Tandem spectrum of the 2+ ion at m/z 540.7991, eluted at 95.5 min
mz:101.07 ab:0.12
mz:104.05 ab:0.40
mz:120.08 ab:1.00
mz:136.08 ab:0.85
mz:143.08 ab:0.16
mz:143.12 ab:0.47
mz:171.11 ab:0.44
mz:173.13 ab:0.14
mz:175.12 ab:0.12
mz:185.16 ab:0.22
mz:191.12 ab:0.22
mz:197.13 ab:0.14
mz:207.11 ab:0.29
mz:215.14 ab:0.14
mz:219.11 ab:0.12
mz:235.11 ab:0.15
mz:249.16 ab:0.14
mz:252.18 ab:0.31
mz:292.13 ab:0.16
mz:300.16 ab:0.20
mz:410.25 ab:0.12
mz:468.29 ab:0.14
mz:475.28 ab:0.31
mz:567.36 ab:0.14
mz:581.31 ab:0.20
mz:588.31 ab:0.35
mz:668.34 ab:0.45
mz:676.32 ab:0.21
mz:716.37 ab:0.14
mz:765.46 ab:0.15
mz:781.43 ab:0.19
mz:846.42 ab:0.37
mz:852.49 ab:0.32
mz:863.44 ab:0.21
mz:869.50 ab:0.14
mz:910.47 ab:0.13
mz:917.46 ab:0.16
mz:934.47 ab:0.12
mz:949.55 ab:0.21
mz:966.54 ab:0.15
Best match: MPSLEISAPK[+8.0142] - high
Modified residues: a heavy SILAC label on K10
Error: +5.6 ppm
Bonds covered: 5 of 9
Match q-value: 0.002
From protein: Neuroblast differentiation-associated protein AHNAK (AHNAK, Q09666)
Taxon: Homo sapiens
Observed mass: 1079.584 Da
Residues the ladder does not order: L4-I6, S7-A8, P9-K10
Peak identities: [(252.18, "y2"), (410.25, "y4"), (765.46, "y7"), (852.49, "y8"), (949.55, "y9"), (475.28, "y9++"), (104.05, "Imm-M")]

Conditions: This one is from Homo sapiens. Sample conditions: strain: MKN-74; material: cells; health: stomach cancer; fraction: fraction 7. Protease used: trypsin. MS2 spectra: HCD, acquired on Q Exactive.